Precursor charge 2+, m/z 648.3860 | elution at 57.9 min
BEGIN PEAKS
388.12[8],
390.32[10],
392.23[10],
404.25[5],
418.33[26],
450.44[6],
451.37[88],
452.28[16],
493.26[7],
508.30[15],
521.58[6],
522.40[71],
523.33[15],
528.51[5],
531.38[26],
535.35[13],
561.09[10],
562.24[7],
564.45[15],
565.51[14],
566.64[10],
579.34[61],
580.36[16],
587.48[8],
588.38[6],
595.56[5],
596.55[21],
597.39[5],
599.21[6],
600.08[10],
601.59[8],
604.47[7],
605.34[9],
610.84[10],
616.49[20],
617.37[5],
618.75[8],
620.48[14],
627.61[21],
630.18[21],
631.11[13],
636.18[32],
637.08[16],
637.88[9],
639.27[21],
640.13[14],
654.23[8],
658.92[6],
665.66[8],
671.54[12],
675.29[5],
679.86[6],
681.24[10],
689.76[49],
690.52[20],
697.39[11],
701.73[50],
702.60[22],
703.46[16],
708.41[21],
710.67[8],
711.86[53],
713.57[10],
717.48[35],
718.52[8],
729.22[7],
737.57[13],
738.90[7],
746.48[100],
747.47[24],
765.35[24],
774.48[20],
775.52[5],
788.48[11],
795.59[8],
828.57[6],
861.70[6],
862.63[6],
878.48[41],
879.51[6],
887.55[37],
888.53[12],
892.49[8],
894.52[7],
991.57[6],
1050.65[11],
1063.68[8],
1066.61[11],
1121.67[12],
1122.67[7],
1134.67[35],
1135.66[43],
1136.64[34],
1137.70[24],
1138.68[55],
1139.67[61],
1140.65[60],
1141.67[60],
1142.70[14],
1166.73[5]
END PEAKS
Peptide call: [TMTpro]-LLGEGIYAR
Certainty: 0.99
Mods: a TMTpro tag on the N-terminus | Chemical formula: C53[13C]7H99N13[15N]2O16 | Precursor error: +0.4 ppm | Explained intensity: 26% | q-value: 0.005 | Protein match: Glycogen debranching enzyme (AGL, P35573) | Position in protein: 1139-1147 | Measured neutral mass: 1294.757 Da | Peptide ends: one end was not made by the enzyme | Residues whose order the peaks leave open: none
Labelled peaks: 522.40 y4, 579.34 y5, 708.41 y6, 765.35 y7, 878.48 y8, 418.33 b1, 531.38 b2, 588.38 b3, 717.48 b4, 774.48 b5, 887.55 b6, 1050.65 b7, 1121.67 b8, 392.23 y3-NH3, 390.32 a1, 639.27 prec-H2O^2, 523.33 y4 13C, 580.36 y5 13C, 718.52 b4 13C, 775.52 b5 13C, 879.51 y8 13C, 888.53 b6 13C, 1122.67 b8 13C

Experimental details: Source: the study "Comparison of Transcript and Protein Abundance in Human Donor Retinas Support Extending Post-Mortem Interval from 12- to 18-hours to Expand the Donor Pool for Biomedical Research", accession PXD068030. Sample organism: Homo sapiens. The study tested whether extending the post-mortem interval from 12 to 18 hours changes transcript and protein abundance in human donor retinas. Paired eyes from 7 donors were used: the right eye retina was preserved at 12 hours and the left eye at 18 hours. Proteins were measured by TMTpro 16-plex quantitative proteomics, with all samples in one multiplex split into high-pH fractions. The sample: material: retina (macular punch inferior to fovea); mixed in multiplex: post-mortem interval 12 h and 18 h, 7 donors; fraction: high pH fraction 27% acetonitrile. Protease used: trypsin. Fragmentation: CID; instrument: Orbitrap Eclipse. Fragments were measured at unit resolution, so match them within 0.5 m/z.